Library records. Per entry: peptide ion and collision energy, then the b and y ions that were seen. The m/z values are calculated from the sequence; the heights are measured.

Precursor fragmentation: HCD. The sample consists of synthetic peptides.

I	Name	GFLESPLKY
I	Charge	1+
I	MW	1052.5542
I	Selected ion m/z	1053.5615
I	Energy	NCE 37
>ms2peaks
182.081, 0.01 "y1"
205.097, 0.56 "b2"
310.176, 1.00 "y2"
318.181, 0.37 "b3"
423.260, 0.09 "y3"
447.224, 0.06 "b4"
520.313, 0.26 "y4"
534.256, 0.05 "b5"
607.345, 0.10 "y5"
631.309, 0.04 "b6"
END

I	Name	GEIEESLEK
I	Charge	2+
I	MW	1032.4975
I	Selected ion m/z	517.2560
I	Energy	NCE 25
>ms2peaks
147.113, 0.08 "y1"
187.071, 0.46 "b2"
276.155, 0.09 "y2"
300.155, 0.16 "b3"
367.682, 0.01 "y6++"
389.239, 0.04 "y3"
424.224, 0.65 "y7++"
429.198, 0.06 "b4"
476.271, 0.19 "y4"
488.745, 0.02 "y8++"
558.241, 0.02 "b5"
605.314, 0.47 "y5"
734.357, 1.00 "y6"
847.441, 0.78 "y7"
END

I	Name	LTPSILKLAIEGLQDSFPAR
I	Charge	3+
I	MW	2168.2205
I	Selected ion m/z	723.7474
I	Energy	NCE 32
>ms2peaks
175.119, 0.14 "y1"
215.139, 0.41 "b2"
246.156, 0.04 "y2"
343.209, 0.59 "y3"
410.701, 0.09 "y7++"
467.243, 0.02 "y8++"
469.308, 0.05 "b9++"
490.277, 0.24 "y4"
512.308, 0.12 "b5"
577.309, 0.70 "y5"
692.336, 1.00 "y6"
739.453, 0.04 "b14++"
772.925, 0.11 "y14++"
820.395, 0.76 "y7"
829.467, 0.09 "y15++"
866.571, 0.01 "b8"
886.009, 0.04 "y16++"
929.525, 0.10 "y17++"
933.479, 0.10 "y8"
937.608, 0.07 "b9"
962.543, 0.02 "b18++"
978.052, 0.33 "y18++"
990.500, 0.43 "y9"
1119.543, 0.24 "y10"
1232.627, 0.12 "y11"
1236.756, 0.02 "b12"
1303.664, 0.17 "y12"
1416.748, 0.13 "y13"
1544.843, 0.02 "y14"
END

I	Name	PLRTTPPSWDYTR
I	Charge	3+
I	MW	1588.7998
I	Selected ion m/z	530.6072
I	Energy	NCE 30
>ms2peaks
175.119, 0.16 "y1"
211.144, 0.03 "b2"
234.650, 0.02 "b4++"
276.167, 0.20 "y2"
285.174, 0.22 "b5++"
333.700, 0.86 "b6++"
367.245, 0.06 "b3"
370.672, 0.05 "y5++"
382.227, 0.21 "b7++"
425.743, 0.15 "b8++"
439.230, 0.55 "y3"
462.714, 0.14 "y7++"
468.293, 0.07 "b4"
511.241, 0.67 "y8++"
518.782, 0.03 "b9++"
554.257, 0.94 "y4"
569.341, 1.00 "b5"
576.296, 0.07 "b10++"
666.393, 0.04 "b6"
690.339, 0.07 "y11++"
740.336, 0.62 "y5"
746.881, 0.10 "y12++"
827.368, 0.75 "y6"
850.478, 0.34 "b8"
924.421, 0.71 "y7"
1021.474, 0.05 "y8"
1151.584, 0.02 "b10"
END

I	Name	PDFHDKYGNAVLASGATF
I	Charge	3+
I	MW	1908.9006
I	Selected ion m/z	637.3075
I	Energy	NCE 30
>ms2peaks
166.086, 1.00 "y1"
213.087, 0.07 "b2"
267.134, 0.50 "y2"
360.155, 0.03 "b3"
452.203, 0.02 "b7++"
480.714, 0.01 "b8++"
497.214, 0.04 "b4"
537.736, 0.02 "b9++"
573.254, 0.13 "b10++"
612.241, 0.06 "b5"
622.788, 0.21 "b11++"
679.330, 0.14 "b12++"
714.849, 0.12 "b13++"
740.336, 0.02 "b6"
758.365, 0.05 "b14++"
786.876, 0.14 "b15++"
822.394, 0.09 "b16++"
872.918, 0.02 "b17++"
903.400, 0.01 "b7"
960.421, 0.01 "b8"
1145.501, 0.02 "b10"
1244.569, 0.04 "b11"
1357.654, 0.02 "b12"
END

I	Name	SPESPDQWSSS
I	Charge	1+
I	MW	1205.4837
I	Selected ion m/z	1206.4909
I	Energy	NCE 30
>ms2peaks
185.092, 0.20 "b2"
314.135, 0.64 "b3"
401.167, 0.68 "b4"
613.246, 0.45 "b6"
741.305, 0.58 "b7"
806.332, 1.00 "y7"
893.364, 0.39 "y8"
927.384, 0.62 "b8"
END

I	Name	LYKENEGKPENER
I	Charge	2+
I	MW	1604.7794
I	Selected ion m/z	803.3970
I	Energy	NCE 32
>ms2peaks
175.119, 0.13 "y1"
277.155, 0.09 "b2"
405.250, 0.06 "b3"
418.204, 0.15 "y3"
534.292, 0.23 "b4"
601.276, 0.06 "y10++"
644.300, 1.00 "y5"
648.335, 0.06 "b5"
665.323, 0.66 "y11++"
746.855, 0.23 "y12++"
772.395, 0.14 "y6"
777.378, 0.10 "b6"
829.416, 0.44 "y7"
958.459, 0.14 "y8"
962.494, 0.18 "b8"
1072.502, 0.49 "y9"
1201.544, 0.48 "y10"
1329.639, 0.10 "y11"
END